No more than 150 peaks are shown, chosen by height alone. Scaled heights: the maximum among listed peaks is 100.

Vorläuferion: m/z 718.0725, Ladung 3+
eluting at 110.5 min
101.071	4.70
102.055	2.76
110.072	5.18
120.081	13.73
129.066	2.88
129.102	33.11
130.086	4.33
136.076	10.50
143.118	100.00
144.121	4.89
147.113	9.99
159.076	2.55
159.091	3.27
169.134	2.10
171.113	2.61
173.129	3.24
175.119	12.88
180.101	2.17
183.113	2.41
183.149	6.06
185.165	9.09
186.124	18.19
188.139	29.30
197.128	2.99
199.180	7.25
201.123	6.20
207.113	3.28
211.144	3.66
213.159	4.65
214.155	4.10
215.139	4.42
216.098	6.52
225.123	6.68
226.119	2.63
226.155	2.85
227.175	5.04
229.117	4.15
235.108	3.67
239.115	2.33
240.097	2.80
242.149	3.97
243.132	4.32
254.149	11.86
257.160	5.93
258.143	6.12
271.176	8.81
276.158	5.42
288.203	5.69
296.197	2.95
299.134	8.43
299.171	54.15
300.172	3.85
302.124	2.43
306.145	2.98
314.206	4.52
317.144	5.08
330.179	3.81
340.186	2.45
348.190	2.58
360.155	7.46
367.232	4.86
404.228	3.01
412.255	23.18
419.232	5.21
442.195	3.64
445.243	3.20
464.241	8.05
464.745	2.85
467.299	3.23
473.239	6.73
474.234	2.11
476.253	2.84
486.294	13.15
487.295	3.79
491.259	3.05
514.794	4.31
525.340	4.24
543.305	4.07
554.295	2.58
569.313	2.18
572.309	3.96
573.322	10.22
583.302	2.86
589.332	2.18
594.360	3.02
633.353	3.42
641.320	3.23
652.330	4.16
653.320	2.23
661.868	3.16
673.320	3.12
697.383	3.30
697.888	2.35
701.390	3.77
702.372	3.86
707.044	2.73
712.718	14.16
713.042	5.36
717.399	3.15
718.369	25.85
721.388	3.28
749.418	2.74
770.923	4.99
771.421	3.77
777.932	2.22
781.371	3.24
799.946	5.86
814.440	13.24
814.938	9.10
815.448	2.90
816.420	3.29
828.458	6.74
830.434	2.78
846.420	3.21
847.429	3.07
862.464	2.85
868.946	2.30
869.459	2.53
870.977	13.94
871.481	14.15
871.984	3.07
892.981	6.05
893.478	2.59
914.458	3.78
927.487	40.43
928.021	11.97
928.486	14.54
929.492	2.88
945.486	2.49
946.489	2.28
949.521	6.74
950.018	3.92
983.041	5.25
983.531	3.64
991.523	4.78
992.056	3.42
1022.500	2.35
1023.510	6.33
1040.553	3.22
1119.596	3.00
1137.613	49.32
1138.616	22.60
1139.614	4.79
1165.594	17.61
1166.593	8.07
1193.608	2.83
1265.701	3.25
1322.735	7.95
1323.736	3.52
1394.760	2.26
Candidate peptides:
- [+57.0215]-IQILSFAGKPLPQESPIEK (confidence 0.70)
Observed mass: 2151.196 Da
Fragment assignments:
mz,ion
143.118,a1
299.171,b2
1137.613,y10
927.487,y8
129.102,y1-H2O
412.255,b3
1138.616,y10 iso1
186.124,internal GK
928.486,y8 iso1
871.481,y16²⁺ iso1
870.977,y16²⁺
120.081,Imm-F
814.440,y15²⁺
486.294,y4
573.322,y5
147.113,y1
814.938,y15²⁺ iso1
271.176,a2
464.241,y8²⁺
1322.735,y12
199.180,internal IL-CO
225.123,internal IE-H2O
201.123,internal LS
258.143,y2-H2O
183.149,internal PL-CO
257.160,internal AGK
276.158,y2
983.041,y18-NH3²⁺
419.232,internal LSFA
227.175,internal IL
770.923,y14²⁺
144.121,a1 iso1
1139.614,y10 iso2
101.071,Imm-Q
314.206,internal ILS
215.139,internal IE-CO
130.086,y1-NH3
243.132,internal IE
525.340,b4
652.330,internal PLPQES
214.155,internal QI-CO
242.149,internal QI
702.372,y6
300.172,b2 iso1
330.179,internal LSF-H2O
487.295,y4 iso1
771.421,y14²⁺ iso1
235.108,internal SF
211.144,internal PL
442.195,internal PQES
1323.736,y12 iso1
633.353,y11²⁺
697.383,y13²⁺
207.113,internal SF-CO
1265.701,y11
173.129,internal LS-CO
1040.553,y9
661.868,y12²⁺
871.984,y16²⁺ iso2
594.360,b5-H2O
404.228,internal FAGK
1119.596,y10-H2O
306.145,internal SFA
296.197,internal ILS-H2O
929.492,y8 iso2
129.066,internal AG
862.464,y16-NH3²⁺
226.155,internal KP
464.745,y8²⁺ iso1
830.434,y7
102.055,Imm-E
226.119,internal PQ
171.113,b1
348.190,internal LSF
340.186,internal PIE
183.113,internal LS-H2O
697.888,y13²⁺ iso1
569.313,y10²⁺

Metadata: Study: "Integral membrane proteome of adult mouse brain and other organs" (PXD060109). Taxonomy: Mus musculus. Sample details: genotype: wild type; material: bladder; extract: integral membrane fraction (carbonate-extracted); time: adult. Cleavage enzyme: trypsin.